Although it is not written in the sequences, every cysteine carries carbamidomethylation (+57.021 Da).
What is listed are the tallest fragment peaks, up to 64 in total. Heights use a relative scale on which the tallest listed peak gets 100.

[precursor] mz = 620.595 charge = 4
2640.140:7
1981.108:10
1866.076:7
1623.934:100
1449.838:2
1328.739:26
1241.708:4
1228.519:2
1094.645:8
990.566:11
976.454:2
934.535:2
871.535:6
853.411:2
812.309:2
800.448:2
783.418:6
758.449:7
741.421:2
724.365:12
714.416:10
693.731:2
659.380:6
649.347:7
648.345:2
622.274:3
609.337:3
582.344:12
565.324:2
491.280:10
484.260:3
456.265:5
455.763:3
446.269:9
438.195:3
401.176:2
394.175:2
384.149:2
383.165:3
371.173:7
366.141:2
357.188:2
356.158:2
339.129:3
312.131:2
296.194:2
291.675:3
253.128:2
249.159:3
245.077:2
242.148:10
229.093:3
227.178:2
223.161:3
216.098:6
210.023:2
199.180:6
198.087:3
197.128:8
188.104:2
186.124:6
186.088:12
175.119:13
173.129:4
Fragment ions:
175.119,y1
582.344,y5
291.675,y5++
455.763,y9++
491.280,y10++
1094.645,y11
1241.708,y12
1328.739,y13
714.416,y14++
1623.934,y16
1866.076,y19
990.566,y20++
693.731,y21+++
186.088,b2
401.176,b4
565.324,y5-NH3
383.165,b4-H2O
384.149,b4-NH3
186.124,int GK
188.104,int NT-CO
197.128,int PV
198.087,int NT-H2O
216.098,int NT
229.093,int NN
242.148,int IAG
296.194,int PVV
357.188,int NGGK
Top candidate: ANNTVNGGKPVVSFIAGISAPPGRR (99%)
PTMs: none
Share of listed intensity explained: 65%
Species: Verticillium dahliae
Neutral mass: 2478.351 Da
Residues the ladder does not order: A1-N2, N3-T4, G7-K9, P10-V11, G17-A20, P21-R24

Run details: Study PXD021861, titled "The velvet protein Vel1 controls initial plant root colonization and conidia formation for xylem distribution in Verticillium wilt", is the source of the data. Source species: Verticillium dahliae JR2. The sample: strain: JR2; material: mycelium; medium: potato dextrose medium; time: 72 h growth; extract: GFP-Trap affinity pull-down. The enzyme used for digestion was trypsin. The instrument used was Q Exactive HF. The peak lists were processed by MaxQuant, which moves fragments of known charge to their 1+ m/z.